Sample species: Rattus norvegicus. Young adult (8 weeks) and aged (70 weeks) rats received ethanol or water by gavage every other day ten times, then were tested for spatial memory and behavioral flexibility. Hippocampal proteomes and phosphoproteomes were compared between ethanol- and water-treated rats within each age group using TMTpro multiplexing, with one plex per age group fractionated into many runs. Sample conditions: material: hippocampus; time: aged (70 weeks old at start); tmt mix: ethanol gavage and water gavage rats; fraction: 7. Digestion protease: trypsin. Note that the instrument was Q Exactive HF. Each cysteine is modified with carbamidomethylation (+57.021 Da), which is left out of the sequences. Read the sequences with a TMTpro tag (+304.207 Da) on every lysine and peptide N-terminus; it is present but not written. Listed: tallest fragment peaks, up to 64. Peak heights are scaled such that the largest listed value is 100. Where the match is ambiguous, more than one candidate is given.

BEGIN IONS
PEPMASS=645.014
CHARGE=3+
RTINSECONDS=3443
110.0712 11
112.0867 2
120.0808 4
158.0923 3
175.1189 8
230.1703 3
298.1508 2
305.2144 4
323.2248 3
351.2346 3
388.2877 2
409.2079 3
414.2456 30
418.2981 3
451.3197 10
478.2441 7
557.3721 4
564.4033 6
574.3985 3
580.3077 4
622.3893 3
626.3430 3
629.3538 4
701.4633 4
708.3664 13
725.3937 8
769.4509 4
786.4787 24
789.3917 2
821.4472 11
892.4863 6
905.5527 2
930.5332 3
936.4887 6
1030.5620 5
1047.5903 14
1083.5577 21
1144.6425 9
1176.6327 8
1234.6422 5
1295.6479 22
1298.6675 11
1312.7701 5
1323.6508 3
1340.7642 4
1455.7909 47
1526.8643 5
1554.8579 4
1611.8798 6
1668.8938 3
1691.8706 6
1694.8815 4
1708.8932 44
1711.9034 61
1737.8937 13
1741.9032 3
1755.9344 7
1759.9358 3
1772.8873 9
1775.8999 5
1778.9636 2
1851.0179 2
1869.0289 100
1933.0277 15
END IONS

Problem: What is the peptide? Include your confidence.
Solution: LRPDFGGPPVDVGM(ox)R
ID confidence: 99%

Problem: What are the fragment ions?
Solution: 175.12 = y1, 478.24 = y4, 789.39 = y7, 418.30 = b1, 574.40 = b2, 786.48 = b4, 1047.59 = b7, 1144.64 = b8, 1340.76 = b10, 1455.79 = b11, 1554.86 = b12, 1611.88 = b13, 158.09 = y1-NH3, 414.25 = y4-CH4SO, 725.39 = y7-CH4SO, 936.49 = y10-CH4SO, 1083.56 = y11-CH4SO, 557.37 = b2-NH3, 769.45 = b4-NH3, 1030.56 = b7-NH3, 1741.90 = b14-NH3, 1312.77 = a10, 1526.86 = a12, 1933.03 = precursor, 409.21 = int(PPVD), 112.09 = imm R-NH3, 120.08 = imm F, 305.21 = tag ion

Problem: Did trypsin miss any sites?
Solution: Missed cleavages: none.

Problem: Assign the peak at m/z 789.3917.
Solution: You are looking at y7 at m/z 789.3917, which corresponds to the last 7 residues (PVDVGMR), charge 1+.

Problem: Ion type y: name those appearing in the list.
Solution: y1, y4 and y7.